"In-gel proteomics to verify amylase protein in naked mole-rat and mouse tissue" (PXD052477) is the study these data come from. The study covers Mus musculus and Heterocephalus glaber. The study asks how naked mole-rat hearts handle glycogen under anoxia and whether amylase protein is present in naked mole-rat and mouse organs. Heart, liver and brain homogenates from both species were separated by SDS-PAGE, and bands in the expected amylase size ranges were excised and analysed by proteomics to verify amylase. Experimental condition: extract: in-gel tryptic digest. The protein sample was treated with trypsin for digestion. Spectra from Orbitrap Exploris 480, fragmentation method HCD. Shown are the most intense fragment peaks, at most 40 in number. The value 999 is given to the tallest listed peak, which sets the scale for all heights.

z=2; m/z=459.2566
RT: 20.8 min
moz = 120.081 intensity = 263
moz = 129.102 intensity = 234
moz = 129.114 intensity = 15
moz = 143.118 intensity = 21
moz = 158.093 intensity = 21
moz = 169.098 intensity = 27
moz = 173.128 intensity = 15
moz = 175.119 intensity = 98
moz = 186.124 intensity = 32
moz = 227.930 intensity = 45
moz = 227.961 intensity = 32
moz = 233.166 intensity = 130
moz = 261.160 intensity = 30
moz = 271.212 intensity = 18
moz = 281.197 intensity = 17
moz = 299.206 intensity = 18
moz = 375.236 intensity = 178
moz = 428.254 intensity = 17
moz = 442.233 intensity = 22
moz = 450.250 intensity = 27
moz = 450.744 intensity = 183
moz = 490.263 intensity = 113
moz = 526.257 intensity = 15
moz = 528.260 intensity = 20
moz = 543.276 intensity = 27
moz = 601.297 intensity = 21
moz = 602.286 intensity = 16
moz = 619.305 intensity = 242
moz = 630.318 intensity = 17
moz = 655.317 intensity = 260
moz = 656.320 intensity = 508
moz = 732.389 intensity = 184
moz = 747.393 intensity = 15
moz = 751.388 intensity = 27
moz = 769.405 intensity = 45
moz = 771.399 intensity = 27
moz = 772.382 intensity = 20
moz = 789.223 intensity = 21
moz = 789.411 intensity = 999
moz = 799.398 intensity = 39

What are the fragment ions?
129.114 R immonium; 158.093 y(1)-NH3; 169.098 b(2)-NH3; 175.119 y(1); 186.124 b(2); 271.212 a(3); 281.197 b(3)-H2O; 299.206 b(3); 375.236 y(3); 428.254 b(4); 450.250 precursor-H2O²⁺; 450.744 precursor-NH3²⁺; 490.263 y(4); 543.276 b(5); 601.297 y(5)-H2O; 619.305 y(5); 732.389 y(6); 771.399 y(7)-H2O; 772.382 y(7)-NH3; 789.411 y(7)

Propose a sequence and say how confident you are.
KGIEDSLR - 99%

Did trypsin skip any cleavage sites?
Yes: after K1 (1 in all).